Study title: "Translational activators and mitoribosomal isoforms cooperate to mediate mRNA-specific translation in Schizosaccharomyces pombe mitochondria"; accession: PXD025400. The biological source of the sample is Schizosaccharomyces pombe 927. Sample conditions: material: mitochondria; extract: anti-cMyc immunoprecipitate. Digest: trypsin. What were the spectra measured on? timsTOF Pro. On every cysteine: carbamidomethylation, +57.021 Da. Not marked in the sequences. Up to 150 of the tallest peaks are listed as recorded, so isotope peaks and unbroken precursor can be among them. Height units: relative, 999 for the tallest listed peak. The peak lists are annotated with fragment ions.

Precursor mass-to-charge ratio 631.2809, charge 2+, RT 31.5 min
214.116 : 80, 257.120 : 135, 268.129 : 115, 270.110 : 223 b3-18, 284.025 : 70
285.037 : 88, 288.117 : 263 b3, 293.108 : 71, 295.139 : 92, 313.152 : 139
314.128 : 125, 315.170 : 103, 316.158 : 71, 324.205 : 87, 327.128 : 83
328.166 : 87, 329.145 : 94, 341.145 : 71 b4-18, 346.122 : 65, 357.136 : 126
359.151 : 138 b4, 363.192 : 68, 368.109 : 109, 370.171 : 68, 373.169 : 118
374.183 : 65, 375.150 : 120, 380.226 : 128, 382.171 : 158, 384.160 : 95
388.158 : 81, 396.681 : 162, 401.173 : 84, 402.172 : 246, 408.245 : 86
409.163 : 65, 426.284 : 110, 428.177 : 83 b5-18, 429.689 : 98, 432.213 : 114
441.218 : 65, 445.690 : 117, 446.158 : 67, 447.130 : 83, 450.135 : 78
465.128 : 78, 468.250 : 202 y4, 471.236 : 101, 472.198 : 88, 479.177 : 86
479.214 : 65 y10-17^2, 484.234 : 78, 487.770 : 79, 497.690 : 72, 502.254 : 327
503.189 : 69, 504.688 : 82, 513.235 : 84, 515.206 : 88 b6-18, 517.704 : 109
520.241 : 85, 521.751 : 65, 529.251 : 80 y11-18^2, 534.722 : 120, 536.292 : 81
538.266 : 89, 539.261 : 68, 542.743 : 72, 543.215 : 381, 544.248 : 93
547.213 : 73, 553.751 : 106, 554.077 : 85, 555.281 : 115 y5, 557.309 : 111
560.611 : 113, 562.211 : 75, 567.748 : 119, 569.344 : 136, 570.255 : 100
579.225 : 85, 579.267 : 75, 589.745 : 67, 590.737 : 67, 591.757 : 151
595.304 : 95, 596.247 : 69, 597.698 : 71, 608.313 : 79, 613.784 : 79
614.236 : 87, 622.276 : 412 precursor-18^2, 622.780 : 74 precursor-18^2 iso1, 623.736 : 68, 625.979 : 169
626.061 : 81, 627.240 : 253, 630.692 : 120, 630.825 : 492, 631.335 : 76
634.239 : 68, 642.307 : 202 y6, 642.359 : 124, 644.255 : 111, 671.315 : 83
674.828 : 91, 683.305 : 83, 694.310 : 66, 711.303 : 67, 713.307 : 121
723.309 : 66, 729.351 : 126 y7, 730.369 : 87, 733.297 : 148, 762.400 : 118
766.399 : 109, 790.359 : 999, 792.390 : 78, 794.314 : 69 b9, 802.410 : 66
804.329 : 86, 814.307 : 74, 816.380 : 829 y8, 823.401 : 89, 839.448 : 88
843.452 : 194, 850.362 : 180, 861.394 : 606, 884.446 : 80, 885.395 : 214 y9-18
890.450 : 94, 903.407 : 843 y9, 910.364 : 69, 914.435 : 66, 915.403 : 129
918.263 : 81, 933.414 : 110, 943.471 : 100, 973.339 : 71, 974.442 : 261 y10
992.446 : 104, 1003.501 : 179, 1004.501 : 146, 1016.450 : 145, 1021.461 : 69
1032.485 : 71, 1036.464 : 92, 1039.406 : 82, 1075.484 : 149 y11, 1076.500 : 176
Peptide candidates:
1. DATASSSSSFSSK	very strong
Error: +0.2 ppm; Matched intensity: 23%; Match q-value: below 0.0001; Taxon: Schizosaccharomyces pombe; Observed mass: 1260.547 Da